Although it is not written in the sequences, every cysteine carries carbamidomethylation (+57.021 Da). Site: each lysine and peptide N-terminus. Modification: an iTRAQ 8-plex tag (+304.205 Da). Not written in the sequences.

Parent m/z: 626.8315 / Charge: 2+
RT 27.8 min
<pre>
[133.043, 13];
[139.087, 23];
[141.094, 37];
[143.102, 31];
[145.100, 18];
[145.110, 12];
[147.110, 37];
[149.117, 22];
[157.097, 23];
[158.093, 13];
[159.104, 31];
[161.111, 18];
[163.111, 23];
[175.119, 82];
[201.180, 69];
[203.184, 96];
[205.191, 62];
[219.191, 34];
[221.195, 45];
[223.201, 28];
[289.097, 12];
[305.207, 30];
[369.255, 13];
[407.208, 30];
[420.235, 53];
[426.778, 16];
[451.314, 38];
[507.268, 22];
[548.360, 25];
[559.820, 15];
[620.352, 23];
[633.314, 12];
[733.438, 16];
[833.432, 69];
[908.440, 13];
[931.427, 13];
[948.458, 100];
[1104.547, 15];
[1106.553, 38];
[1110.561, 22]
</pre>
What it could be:
1. DSLCQAVR (0.98)
Mods: only the fixed ones; Elemental formula: C44[13C]7H89N16[15N]O17S; Calculated mass: 1251.6548 Da; Explained intensity: 23%
Fragment matches: 175.12 = y1; 833.43 = y7; 420.24 = b1; 620.35 = b3; 507.27 = b2; 158.09 = y1-17; 908.44 = b5; 133.04 = C(cam) immonium; 633.31 = y5

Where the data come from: Taxon: Sus scrofa domesticus. Recorded for this sample: run type: fraction series; strain: Duroc x Landrace x Large White crossbred; material: longissimus dorsi skeletal muscle; multiplexed diets: control (1.31% lysine), lysine deficiency (0.83% lysine), lysine rescue, pooled reference; fraction: 12. The peptides result from digestion with trypsin. Note that the data were acquired on Orbitrap Fusion with HCD fragmentation.